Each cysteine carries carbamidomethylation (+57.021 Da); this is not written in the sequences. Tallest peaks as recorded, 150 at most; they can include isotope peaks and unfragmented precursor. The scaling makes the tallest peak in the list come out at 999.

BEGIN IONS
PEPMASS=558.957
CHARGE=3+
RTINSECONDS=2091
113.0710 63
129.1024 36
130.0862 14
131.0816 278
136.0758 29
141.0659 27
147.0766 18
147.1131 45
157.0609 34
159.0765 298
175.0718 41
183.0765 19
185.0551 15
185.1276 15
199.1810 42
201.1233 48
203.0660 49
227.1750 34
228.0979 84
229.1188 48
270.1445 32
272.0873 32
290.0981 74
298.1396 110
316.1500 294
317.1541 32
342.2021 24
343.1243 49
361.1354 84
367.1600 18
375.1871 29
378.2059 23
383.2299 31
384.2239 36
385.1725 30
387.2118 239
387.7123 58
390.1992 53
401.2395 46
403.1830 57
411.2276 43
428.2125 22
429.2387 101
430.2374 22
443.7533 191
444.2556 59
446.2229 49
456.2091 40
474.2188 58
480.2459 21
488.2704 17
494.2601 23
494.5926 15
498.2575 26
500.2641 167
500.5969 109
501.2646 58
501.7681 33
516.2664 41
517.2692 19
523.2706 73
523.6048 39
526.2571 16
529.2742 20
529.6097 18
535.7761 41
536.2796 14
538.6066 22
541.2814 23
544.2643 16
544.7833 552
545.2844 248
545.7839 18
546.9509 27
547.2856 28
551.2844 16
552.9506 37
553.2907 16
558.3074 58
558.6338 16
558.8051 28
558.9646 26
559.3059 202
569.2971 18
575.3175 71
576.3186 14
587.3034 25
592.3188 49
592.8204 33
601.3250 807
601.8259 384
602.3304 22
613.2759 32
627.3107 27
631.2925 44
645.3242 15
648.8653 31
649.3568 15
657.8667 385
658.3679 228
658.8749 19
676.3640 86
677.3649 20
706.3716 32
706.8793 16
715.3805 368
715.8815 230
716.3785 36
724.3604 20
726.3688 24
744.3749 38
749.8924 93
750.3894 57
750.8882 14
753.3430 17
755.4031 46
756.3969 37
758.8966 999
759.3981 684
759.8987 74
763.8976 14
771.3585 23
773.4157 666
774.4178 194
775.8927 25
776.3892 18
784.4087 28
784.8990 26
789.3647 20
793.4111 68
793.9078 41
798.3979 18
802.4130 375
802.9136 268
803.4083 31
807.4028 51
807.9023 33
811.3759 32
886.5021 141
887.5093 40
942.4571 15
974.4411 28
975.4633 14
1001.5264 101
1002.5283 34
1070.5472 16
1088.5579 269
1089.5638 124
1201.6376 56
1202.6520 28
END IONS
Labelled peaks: y1 (147.1131), y3 (390.1992), y5 (575.3175), y6 (676.3640), y7 (773.4157), y7^2+ (387.2118), y8 (886.5021), y8^2+ (443.7533), y9 (1001.5264), y10 (1088.5579), y10^2+ (544.7833), y11 (1201.6376), y11^2+ (601.3250), y12^2+ (657.8667), y13^2+ (715.3805), y14^2+ (758.8966), y15^2+ (802.4130), b2 (159.0765), b4 (361.1354), b5 (474.2188), b6 (587.3034), b8 (789.3647), y1-H2O (129.1024), y1-NH3 (130.0862), y7-H2O (755.4031), y7-H2O^2+ (378.2059), y10-H2O (1070.5472), y10-H2O^2+ (535.7761), y11-H2O^2+ (592.3188), y12-H2O^2+ (648.8653), y12-NH3^2+ (649.3568), y13-H2O^2+ (706.3716), y14-H2O^2+ (749.8924), y15-H2O^2+ (793.4111), b2-H2O (141.0659), b3-H2O (228.0979), b4-H2O (343.1243), b5-H2O (456.2091), b6-H2O (569.2971), b8-H2O (771.3585), a2 (131.0816), a5 (446.2229), a6 (559.3059), parent-H2O^3+ (552.9506), int SS-CO (147.0766), int SS-H2O (157.0609), int SS (175.0718), int SD-H2O (185.0551), int LL-CO (199.1810), int LS (201.1233), int SD (203.0660), int LL (227.1750), int DL (229.1188), int SSD-H2O (272.0873), int SSD (290.0981), int SDL-H2O (298.1396), int SDL (316.1500), int DLL (342.2021), int PTGK (384.2239), int SSDL (403.1830), int PTGKNE (627.3107), int SDL isotope (317.1541), y7^2+ isotope (387.7123), y8^2+ isotope (444.2556), y10-H2O^2+ isotope (536.2796), y10^2+ isotope (545.2844), y10^2+ 2nd isotope (545.7839), y5 isotope (576.3186), y11-H2O^2+ isotope (592.8204), y11^2+ isotope (601.8259), y11^2+ 2nd isotope (602.3304), y12^2+ isotope (658.3679), y12^2+ 2nd isotope (658.8749), y6 isotope (677.3649), y13-H2O^2+ isotope (706.8793), y13^2+ isotope (715.8815), y13^2+ 2nd isotope (716.3785), y14-H2O^2+ isotope (750.3894), y14-H2O^2+ 2nd isotope (750.8882), y14^2+ isotope (759.3981), y14^2+ 2nd isotope (759.8987), y7 isotope (774.4178), y15-H2O^2+ isotope (793.9078), y15^2+ isotope (802.9136), y15^2+ 2nd isotope (803.4083), y8 isotope (887.5093), y9 isotope (1002.5283), y10 isotope (1089.5638)
Possible sequences:
1) ASSDLLSDLPTGKNEK, very strong
Molecular formula: C70H119N19O28
Neutral mass: 1673.849 Da
Residues whose order the peaks leave open: G12-K13, N14-E15

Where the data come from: The sample: run type: standard. Note that fragmentation was by HCD. The peptides are synthetic standards.